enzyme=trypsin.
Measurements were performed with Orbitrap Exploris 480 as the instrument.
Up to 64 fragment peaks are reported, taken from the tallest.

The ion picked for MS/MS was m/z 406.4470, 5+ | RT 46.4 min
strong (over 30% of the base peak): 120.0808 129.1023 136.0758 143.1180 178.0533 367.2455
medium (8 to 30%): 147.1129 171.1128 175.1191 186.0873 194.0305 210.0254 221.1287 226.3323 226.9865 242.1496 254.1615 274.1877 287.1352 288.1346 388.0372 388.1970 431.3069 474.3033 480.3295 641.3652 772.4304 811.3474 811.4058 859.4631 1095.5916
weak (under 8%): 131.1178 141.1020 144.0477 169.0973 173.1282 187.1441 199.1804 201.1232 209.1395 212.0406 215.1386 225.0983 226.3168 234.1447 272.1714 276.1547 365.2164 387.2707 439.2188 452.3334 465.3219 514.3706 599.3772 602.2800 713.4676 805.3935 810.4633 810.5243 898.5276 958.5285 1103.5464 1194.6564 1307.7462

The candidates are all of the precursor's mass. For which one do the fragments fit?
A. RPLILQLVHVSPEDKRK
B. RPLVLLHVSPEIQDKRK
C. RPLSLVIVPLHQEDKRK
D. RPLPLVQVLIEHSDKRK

A (RPLILQLVHVSPEDKRK). Matched b and y ion counts: 11 for A, 4 for B, 4 for C and 4 for D.

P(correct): 0.99
Assignments: 129.1023 is y1-H2O, 147.1129 is y1, 175.1191 is b3-H2O++, 254.1615 is b2, 367.2455 is b3, 431.3069 is y3, 452.3334 is a4, 480.3295 is b4, 772.4304 is y6, 859.4631 is y7, 958.5285 is y8, 1095.5916 is y9, 1194.6564 is y10, 1307.7462 is y11